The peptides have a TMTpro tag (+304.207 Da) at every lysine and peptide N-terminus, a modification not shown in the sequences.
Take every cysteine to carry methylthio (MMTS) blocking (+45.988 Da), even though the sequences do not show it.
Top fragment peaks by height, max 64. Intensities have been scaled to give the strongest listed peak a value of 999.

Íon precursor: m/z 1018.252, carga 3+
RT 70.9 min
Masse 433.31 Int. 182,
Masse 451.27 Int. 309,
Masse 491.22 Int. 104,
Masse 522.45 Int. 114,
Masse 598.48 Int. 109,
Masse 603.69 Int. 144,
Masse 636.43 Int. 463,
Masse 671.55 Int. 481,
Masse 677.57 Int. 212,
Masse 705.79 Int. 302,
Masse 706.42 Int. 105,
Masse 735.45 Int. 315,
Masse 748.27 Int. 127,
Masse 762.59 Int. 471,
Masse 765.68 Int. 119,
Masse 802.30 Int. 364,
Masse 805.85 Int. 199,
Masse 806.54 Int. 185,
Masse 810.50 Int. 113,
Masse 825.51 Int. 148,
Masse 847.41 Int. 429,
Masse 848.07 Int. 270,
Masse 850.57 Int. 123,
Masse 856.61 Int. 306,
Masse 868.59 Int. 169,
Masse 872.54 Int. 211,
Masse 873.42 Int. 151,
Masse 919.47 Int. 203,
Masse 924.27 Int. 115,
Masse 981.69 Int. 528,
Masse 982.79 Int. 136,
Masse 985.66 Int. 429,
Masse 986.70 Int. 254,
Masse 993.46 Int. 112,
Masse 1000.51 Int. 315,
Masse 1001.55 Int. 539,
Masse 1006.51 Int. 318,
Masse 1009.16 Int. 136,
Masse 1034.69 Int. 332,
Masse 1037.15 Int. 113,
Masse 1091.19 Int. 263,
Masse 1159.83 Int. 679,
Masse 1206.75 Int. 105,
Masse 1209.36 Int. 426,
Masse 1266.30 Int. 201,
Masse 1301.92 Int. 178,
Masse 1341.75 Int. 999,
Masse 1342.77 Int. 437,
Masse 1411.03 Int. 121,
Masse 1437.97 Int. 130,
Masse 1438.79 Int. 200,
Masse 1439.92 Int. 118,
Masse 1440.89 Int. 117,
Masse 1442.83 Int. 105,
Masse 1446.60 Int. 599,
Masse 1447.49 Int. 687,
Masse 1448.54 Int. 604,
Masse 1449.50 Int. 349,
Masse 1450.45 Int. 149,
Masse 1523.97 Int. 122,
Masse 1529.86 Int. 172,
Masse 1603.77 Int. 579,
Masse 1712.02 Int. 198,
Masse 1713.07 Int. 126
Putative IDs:
* MKLPQFGISTPGSDLHVNAK, probability 0.99
Elemental formula: C119[13C]21H229N29[15N]6O37S; Calculated mass: 3051.7361 Da; Cleavages seen: 14 of 19; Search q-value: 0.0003; Protein match: Neuroblast differentiation-associated protein AHNAK (AHNAK, Q09666); Residues: 5406-5425; Species: Homo sapiens; Stretches of unproven order: M1-K2, P4-Q5, P11-D14
Peak assignments:
433.31,y1-H2O
451.27,y1
522.45,y2
636.43,y3
671.55,y10^2
677.57,b6^2
706.42,b7^2
735.45,y4
762.59,b8^2
765.68,y12^2
850.57,b2-H2O or y14^2
856.61,b10^2
868.59,b2
872.54,y5
873.42,y5+i
924.27,y15^2
981.69,b3
982.79,b3+i
985.66,y6
986.70,y6+i
1034.69,b14^2
1091.19,b15^2
1159.83,b16^2
1206.75,b5
1209.36,b17^2
1266.30,b18^2
1301.92,b19^2
1341.75,y10
1342.77,y10+i
1442.83,y11
1523.97,b8
1529.86,y12
1712.02,b10
1713.07,b10+i

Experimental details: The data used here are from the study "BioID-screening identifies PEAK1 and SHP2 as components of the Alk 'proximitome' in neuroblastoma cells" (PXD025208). The biological source of the sample is Homo sapiens. Sample details: strain: neuroblastoma cell line expressing inducible ALK-BirA*; material: cells; extract: streptavidin pull-down of biotinylated proteins. The proteins were cleaved with trypsin. Fragmentation by CID; spectra measured on Orbitrap Fusion Lumos. Fragments were measured at unit resolution, so match them within 0.5 m/z.